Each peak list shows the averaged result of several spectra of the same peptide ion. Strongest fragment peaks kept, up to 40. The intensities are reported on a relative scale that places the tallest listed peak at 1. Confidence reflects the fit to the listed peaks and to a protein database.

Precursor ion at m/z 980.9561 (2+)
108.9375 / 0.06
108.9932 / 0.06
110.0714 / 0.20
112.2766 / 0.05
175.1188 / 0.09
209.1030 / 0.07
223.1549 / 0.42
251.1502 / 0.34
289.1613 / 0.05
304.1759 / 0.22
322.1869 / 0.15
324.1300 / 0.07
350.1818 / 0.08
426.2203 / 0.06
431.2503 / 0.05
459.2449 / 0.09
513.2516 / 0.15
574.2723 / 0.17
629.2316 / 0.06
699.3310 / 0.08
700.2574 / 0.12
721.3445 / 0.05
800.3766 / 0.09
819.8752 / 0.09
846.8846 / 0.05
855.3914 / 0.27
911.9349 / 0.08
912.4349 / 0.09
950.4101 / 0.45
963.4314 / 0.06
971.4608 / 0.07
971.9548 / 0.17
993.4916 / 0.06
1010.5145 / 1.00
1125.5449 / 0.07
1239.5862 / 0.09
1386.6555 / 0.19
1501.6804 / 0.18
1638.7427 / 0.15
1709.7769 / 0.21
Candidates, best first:
1. HIAHDFN[Deamidated]DPLTWSHNR (prob. 0.99)
PTMs: deamidation on N7 | Chemical formula: C87H121N27O26 | Monoisotopic mass: 1959.8976 Da | Share of listed intensity explained: 61% | Source protein: Chaperone protein HtpG (htpG, P0A6Z3) | Species: Escherichia coli
Peak labels:
  110.0714 imm(H)
  175.1188 y1
  209.1030 int AH
  223.1549 a2
  251.1502 b2
  289.1613 y2
  304.1759 b3-H2O
  322.1869 b3
  324.1300 int AHD
  426.2203 y3
  431.2503 a4
  459.2449 b4
  513.2516 y4
  574.2723 b5
  699.3310 y5
  721.3445 b6
  800.3766 y6
  846.8846 y14-H2O 2+
  971.9548 precursor-H2O 2+
  993.4916 y8-NH3
  1010.5145 y8
  1125.5449 y9

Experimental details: The sample material stems from Escherichia coli. The experiment used HCD for fragmentation.